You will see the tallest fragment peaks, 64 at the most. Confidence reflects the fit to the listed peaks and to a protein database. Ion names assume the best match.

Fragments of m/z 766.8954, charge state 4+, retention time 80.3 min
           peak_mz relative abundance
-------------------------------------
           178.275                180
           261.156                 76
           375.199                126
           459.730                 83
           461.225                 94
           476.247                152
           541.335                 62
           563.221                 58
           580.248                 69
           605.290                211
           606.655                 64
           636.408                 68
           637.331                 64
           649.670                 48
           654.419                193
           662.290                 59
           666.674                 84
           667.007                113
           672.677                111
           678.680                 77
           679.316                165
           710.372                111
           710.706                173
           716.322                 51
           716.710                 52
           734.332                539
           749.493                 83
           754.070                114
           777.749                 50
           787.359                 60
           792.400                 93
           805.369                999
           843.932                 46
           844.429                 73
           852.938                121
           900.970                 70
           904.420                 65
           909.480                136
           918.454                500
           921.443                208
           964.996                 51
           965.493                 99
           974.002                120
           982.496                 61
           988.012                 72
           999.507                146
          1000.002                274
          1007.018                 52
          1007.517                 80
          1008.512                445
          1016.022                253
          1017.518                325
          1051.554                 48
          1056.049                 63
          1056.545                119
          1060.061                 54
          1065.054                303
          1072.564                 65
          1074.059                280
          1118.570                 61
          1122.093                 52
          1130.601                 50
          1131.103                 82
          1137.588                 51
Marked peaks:
* 805.369 = y7
* 734.332 = y6
* 918.454 = y8
* 1008.512 = b18-H2O++
* 1017.518 = b18++
* 1065.054 = b19-H2O++
* 1074.059 = b19++
* 1016.022 = y18++
* 605.290 = y5
* 921.443 = b8
* 679.316 = b6
* 476.247 = y4
* 909.480 = b16++
* 375.199 = y3
* 852.938 = b15++
* 974.002 = b17++
* 754.070 = b20+++
* 710.372 = b13++
* 965.493 = b17-NH3++
* 461.225 = b8++
* 792.400 = b7
* 459.730 = y8++
* 1131.103 = b20++ 13C
* 1007.517 = y18-NH3++
* 678.680 = b18+++
* 261.156 = y2
* 844.429 = b15-NH3++
* 900.970 = b16-NH3++
* 580.248 = b5
* 904.420 = b8-NH3
* 1072.564 = y19++
* 637.331 = b12-H2O++
* 606.655 = b16+++
* 1118.570 = y10
* 787.359 = y7-H2O
* 662.290 = b6-NH3
* 563.221 = b5-NH3
* 1122.093 = b20-NH3++
* 1007.018 = y18-H2O++
* 964.996 = b17-H2O++
* 716.322 = y6-H2O
* 1130.601 = b20++
* 777.749 = b21+++
* 649.670 = b17+++
* 843.932 = b15-H2O++
What it could be:
1. QHENAVLELGTVQREIESLIAEETNNK [99%]
PTMs: none
Elemental formula: C129H214N38O48
Monoisotopic mass: 3063.5473 Da
Error: +1.7 ppm
Share of listed intensity explained: 77%
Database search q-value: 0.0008
Protein match: Structural maintenance of chromosomes protein 3 (SMC3, P47037)
Protein positions: 883-909
Order taken from the database: Q1-A5, G10-Q13, R14-E15, N26-K27

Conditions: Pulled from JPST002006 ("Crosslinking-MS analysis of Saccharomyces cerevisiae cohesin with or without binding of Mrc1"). The origin of the sample is Saccharomyces cerevisiae. Digest: trypsin. Instrument: Orbitrap Fusion Lumos.